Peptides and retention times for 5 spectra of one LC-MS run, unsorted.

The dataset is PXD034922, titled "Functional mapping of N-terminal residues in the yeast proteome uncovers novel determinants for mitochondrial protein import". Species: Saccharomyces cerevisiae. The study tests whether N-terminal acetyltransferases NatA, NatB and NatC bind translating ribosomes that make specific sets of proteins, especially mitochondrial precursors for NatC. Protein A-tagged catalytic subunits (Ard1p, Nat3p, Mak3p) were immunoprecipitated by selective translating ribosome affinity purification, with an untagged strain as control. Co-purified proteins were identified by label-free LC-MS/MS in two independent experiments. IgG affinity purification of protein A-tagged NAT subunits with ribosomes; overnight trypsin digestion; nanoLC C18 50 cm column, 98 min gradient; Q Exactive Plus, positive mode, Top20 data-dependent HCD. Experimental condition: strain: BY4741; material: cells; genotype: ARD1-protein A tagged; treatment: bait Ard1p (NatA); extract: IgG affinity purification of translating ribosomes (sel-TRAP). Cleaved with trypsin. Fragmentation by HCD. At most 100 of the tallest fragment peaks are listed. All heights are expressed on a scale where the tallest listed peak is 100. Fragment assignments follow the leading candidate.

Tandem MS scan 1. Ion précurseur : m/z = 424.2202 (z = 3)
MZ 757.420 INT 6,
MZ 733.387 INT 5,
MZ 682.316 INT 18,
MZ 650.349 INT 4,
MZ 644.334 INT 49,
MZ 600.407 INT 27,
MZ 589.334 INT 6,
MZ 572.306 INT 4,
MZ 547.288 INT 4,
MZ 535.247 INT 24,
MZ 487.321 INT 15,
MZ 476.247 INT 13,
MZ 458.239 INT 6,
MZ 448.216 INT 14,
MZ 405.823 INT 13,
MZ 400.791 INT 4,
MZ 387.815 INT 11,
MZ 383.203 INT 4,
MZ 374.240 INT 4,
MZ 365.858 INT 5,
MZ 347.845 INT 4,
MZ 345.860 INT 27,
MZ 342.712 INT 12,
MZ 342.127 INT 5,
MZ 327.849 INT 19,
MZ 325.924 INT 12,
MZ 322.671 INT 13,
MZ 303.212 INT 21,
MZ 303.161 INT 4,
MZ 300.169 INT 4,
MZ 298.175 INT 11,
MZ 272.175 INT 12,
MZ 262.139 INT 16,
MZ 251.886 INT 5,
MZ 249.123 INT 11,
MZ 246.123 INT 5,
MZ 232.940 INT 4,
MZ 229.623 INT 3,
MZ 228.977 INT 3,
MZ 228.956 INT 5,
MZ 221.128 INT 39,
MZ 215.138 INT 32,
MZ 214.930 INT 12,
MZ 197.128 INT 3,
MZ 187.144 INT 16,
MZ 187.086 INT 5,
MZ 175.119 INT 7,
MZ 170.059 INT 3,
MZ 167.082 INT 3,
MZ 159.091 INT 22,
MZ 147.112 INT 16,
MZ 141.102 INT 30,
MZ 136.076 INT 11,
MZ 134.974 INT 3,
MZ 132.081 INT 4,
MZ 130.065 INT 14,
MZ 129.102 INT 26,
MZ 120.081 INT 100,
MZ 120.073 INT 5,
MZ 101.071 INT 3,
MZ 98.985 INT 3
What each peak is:
immonium F 120.08
y1-H2O+ 129.10
y4+ 535.25
immonium W 159.09
y5+ 682.32
y2+ 262.14
y1+ 147.11
y3+ 448.22
b4+ 476.25
immonium Y 136.08
internal PSL 298.18
b5+ 589.33
b4-H2O+ 458.24
b5-NH3+ 572.31
b4-H2O++ 229.62
Best hit: KYPSLFSWDK, confident
tR = 49.5 min

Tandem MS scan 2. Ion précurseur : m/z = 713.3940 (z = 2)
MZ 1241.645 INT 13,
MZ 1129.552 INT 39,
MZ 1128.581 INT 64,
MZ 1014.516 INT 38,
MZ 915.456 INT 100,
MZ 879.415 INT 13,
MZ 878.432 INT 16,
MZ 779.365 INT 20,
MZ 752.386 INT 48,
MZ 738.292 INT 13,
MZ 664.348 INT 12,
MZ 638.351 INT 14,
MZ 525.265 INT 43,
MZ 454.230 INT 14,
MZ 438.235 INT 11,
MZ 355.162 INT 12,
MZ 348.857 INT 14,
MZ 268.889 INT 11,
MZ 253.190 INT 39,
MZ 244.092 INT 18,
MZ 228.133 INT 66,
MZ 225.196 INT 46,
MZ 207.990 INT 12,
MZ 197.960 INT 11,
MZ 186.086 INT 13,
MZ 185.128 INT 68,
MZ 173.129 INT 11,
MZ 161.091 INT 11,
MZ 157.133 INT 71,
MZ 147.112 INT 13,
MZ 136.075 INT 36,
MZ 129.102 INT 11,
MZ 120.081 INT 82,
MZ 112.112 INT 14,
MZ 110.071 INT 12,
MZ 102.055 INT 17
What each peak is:
y8+ 915.46
immonium F 120.08
a2+ 157.13
b2+ 185.13
internal IN 228.13
y10+ 1128.58
y7+ 752.39
y5+ 525.27
y9+ 1014.52
immonium Y 136.08
y6+ 638.35
y11+ 1241.65
y1+ 147.11
y4+ 438.24
y1-H2O+ 129.10
Best hit: ALINVYNLSGSFK, confident
tR = 61.5 min

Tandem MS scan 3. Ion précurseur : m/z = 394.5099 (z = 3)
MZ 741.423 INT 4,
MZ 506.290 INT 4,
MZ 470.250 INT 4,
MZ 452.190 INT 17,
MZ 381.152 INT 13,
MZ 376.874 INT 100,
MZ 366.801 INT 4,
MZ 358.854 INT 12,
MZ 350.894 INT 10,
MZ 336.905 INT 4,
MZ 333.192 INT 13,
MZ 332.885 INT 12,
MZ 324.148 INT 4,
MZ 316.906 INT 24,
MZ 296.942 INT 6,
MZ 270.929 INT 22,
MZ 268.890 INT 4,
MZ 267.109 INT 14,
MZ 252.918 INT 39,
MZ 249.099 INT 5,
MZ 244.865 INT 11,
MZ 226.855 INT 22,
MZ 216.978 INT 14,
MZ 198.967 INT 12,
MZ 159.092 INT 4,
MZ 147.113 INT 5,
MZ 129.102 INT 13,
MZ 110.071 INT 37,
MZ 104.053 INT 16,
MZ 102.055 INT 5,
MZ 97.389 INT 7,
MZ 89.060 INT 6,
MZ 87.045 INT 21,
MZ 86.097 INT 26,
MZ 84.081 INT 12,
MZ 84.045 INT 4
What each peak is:
immonium H 110.07
b4+ 452.19
immonium M 104.05
b2+ 267.11
y1-H2O+ 129.10
b3+ 381.15
y2+ 333.19
immonium K-NH3 84.08
b2-H2O+ 249.10
a1+ 102.06
y1+ 147.11
immonium E-H2O 84.05
y3+ 470.25
immonium W 159.09
Best hit: [Acetyl]-SHNAMEHWK, confident
tR = 17.7 min

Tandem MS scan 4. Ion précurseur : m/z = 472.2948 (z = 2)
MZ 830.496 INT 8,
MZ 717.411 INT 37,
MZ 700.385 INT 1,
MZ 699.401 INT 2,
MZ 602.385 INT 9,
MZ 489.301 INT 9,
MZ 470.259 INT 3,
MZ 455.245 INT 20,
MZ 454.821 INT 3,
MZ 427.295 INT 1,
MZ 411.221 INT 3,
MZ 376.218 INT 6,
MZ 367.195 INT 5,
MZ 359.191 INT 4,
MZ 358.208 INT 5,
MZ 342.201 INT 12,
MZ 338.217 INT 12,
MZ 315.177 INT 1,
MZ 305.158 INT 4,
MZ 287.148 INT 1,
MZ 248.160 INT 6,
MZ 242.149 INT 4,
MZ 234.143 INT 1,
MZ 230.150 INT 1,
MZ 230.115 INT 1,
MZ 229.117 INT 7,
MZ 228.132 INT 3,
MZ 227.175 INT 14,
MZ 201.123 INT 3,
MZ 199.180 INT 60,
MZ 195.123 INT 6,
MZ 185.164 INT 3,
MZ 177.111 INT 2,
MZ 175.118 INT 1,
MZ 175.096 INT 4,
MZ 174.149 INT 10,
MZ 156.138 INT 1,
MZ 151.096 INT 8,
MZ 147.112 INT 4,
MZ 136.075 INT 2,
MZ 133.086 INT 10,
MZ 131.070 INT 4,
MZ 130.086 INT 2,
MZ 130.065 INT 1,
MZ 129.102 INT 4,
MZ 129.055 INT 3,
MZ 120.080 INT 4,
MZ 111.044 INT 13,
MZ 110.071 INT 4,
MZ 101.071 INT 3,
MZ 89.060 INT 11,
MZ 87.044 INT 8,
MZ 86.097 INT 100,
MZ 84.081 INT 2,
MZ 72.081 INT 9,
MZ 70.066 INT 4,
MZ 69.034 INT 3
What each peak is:
immonium L/I 86.10
a2+ 199.18
y6+ 717.41
b2+ 227.18
b3+ 342.20
y5+ 602.39
y4+ 489.30
y7+ 830.50
internal LD 229.12
y2+ 248.16
y3+ 376.22
y3-H2O+ 358.21
y3-NH3+ 359.19
internal LQ 242.15
y1-H2O+ 129.10
y1+ 147.11
internal DLLQ 470.26
internal LD-CO 201.12
immonium Q 101.07
immonium K-NH3 84.08
y6-H2O+ 699.40
y1-NH3+ 130.09
y2-H2O+ 230.15
internal QT 230.12
y6-NH3+ 700.39
Best hit: LLDLLQTK, confident
tR = 51.4 min

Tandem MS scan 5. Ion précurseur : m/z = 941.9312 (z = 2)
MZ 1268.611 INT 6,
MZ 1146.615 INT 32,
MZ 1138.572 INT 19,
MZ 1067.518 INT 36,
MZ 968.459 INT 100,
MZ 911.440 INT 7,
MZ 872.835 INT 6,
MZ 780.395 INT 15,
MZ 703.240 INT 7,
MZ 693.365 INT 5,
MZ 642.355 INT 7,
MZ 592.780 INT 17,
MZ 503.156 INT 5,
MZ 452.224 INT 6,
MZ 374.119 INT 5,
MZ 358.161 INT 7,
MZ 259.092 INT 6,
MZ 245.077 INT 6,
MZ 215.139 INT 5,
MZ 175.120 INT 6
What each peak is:
y8+ 968.46
y9+ 1067.52
y10+ 1138.57
y6+ 780.40
y7+ 911.44
b3+ 358.16
y3+ 452.22
internal ED 245.08
y1+ 175.12
internal EE 259.09
internal EDE 374.12
y5+ 693.37
a2+ 215.14
Best hit: IEDEEEAVGMSQLNYR, confident
tR = 48.4 min